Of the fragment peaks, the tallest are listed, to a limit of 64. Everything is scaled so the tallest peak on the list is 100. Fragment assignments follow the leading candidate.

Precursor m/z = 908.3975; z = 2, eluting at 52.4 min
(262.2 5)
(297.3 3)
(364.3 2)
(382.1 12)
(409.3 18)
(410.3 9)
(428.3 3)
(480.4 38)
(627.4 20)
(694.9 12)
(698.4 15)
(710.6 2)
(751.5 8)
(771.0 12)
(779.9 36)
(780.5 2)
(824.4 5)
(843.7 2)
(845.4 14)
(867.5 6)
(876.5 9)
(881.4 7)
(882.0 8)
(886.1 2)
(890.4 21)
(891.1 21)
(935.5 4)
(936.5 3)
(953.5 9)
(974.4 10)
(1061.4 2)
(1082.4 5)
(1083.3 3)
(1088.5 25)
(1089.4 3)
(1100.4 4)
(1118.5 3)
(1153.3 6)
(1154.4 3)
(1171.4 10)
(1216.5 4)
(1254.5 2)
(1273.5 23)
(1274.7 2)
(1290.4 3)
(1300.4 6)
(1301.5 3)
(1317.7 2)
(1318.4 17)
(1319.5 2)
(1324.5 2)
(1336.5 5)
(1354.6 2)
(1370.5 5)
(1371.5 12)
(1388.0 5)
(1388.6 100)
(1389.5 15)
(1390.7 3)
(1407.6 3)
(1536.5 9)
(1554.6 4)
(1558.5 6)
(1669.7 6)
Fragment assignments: 262.2 [y2]; 409.3 [y3]; 480.4 [y4]; 627.4 [y5]; 698.4 [y6]; 845.4 [y7]; 974.4 [y8]; 1088.5 [y9]; 1216.5 [y10]; 1273.5 [y11]; 1388.6 [y12]; 694.9 [y12(2+)]; 751.5 [y13(2+)]; 1558.5 [y14]; 779.9 [y14(2+)]; 428.3 [b4]; 1118.5 [b10]; 1336.5 [b12]; 1407.6 [b13]; 1554.6 [b14]; 1370.5 [y12-18]; 1371.5 [y12-17]; 771.0 [y14-18(2+)]; 297.3 [b3-18]; 824.4 [b8-18]; 953.5 [b9-18]; 1100.4 [b10-18]; 1171.4 [b11-18]; 1318.4 [b12-18]; 1089.4 [y9+i]; 1389.5 [y12+i]
Possible sequences:
1. EQGIN[+0.9840]GQNEM[+15.9949]AFAFDK: confident, 99%
Modifications: deamidation on N5 and oxidation on M10; Calculated monoisotopic mass: 1814.7781 Da; Error: +1.3 ppm; Explained intensity: 71%; Order not fixed by the main ion series: E1-Q2, D15-K16

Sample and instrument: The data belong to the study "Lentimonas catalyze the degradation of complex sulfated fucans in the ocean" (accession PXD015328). The study examines how the marine verrucomicrobium Lentimonas sp. CC4 degrades complex sulfated fucans from brown algae using a large plasmid carrying many glycoside hydrolases and sulfatases. Proteomes were compared across cultures grown in minimal medium on different carbon sources (iota-carrageenan, galactose, fucose, and sulfated fucans from two algae), in triplicate. The sample: organism: Lentimonas sp; material: cells; extract: soluble proteins, in-gel tryptic digest. Protease: trypsin. How were the spectra acquired? On LTQ Orbitrap, using CID. Low-resolution MS/MS; allow 0.5 m/z on fragment masses.